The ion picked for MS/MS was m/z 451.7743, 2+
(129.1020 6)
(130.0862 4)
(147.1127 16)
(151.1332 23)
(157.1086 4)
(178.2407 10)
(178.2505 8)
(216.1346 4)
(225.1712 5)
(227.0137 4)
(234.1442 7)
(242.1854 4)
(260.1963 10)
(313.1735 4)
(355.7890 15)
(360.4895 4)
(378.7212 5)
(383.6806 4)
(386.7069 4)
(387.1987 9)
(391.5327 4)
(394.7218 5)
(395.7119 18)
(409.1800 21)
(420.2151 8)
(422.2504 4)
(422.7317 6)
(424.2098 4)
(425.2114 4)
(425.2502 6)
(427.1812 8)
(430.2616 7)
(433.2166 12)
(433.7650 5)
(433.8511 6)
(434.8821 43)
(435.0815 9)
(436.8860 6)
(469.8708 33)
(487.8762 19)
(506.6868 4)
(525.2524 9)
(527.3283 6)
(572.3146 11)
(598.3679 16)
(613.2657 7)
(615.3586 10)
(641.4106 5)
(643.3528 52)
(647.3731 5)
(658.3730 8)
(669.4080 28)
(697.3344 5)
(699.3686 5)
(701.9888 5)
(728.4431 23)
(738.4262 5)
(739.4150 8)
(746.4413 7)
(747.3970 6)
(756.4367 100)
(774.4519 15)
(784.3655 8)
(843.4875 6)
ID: RISVAAASK
Conf.: 0.80
Next best: RGTSVAAIK (prob. 0.15)
More than one peptide fits the precursor and some of the fragments.
Matched peaks for the first candidate:
129.10 → y1-H2O
130.09 → y1-NH3
147.11 → y1
216.13 → y2-H2O
234.14 → y2
378.72 → b8^2+
527.33 → b5
598.37 → b6
641.41 → a7
669.41 → b7
728.44 → a8
738.43 → b8-H2O
739.42 → b8-NH3
746.44 → y8
756.44 → b8

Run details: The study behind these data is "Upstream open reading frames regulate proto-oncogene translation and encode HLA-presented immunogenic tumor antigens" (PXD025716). The sample was obtained from Homo sapiens. Conditions of this sample: material: CD34-enriched hematopoietic progenitor cells from mobilized blood; clinical group: benign (no hematological malignancy); extract: HLA class I peptides (W6/32 immunoaffinity); method: nano-LC-MS/MS, Orbitrap Fusion Lumos, CID, positive. No protease was used to prepare these peptides. Fragmentation | CID.